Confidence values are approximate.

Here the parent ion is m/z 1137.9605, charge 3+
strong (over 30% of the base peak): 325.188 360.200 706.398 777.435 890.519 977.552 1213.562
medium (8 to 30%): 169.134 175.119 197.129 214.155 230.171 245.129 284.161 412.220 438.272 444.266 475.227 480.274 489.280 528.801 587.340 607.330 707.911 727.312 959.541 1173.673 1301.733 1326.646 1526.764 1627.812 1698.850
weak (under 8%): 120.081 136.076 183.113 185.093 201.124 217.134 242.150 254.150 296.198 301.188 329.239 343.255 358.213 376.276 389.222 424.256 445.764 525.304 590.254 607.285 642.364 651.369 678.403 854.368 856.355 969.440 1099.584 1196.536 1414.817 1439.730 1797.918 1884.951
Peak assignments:
y1: 175.119
y3: 360.200
y4: 475.227
y5: 590.254
y6: 727.312
y7: 856.355
y8: 969.440
y10: 1213.562
y10(2+): 607.285
y11: 1326.646
y12: 1439.730
y13: 1526.764
y14: 1627.812
y15: 1698.850
y16: 1797.918
y17: 1884.951
b1: 329.239
b2: 444.266
b3: 607.330
b4: 706.398
b5: 777.435
b6: 890.519
b7: 977.552
b9: 1173.673
b10: 1301.733
b11: 1414.817
y10-17: 1196.536
b7-18: 959.541
a4: 678.403
PV-28 internal: 169.134
LS-18 internal: 183.113
SP internal: 185.093
PV internal: 197.129
LS internal: 201.124
QI-28 internal: 214.155
PF-28 internal: 217.134
QI internal: 242.150
PF internal: 245.129
SPV internal: 284.161
PVQ internal: 325.188
IPF internal: 358.213
SPVQ internal: 412.220
PVQI internal: 438.272
F immonium: 120.081
Y immonium: 136.076
intact tag: 230.171
Candidate sequences:
1) [TMT6plex]-VDYVALSPVQIISVATSLIPFLEHDDANR (confidence 0.90)
Elemental formula: C152[13C]4H248N37[15N]O47
Monoisotopic mass: 3410.8289 Da
Backbone bonds with an ion: 25 of 28
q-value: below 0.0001
Residues the ladder does not order: P8-V9, P20-F21, A27-N28

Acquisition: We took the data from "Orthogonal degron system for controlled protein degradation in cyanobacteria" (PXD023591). This one is from Synechococcus elongatus PCC 7942 = FACHB-805. Sample conditions: strain: PCC 7942; method: TMT labelling, nanoLC-MS/MS Q Exactive HF-X, HCD DDA; mixed conditions: uninduced, 2 h induced, 4 h induced degron system (3 replicates each). Peptides were generated by digestion with trypsin.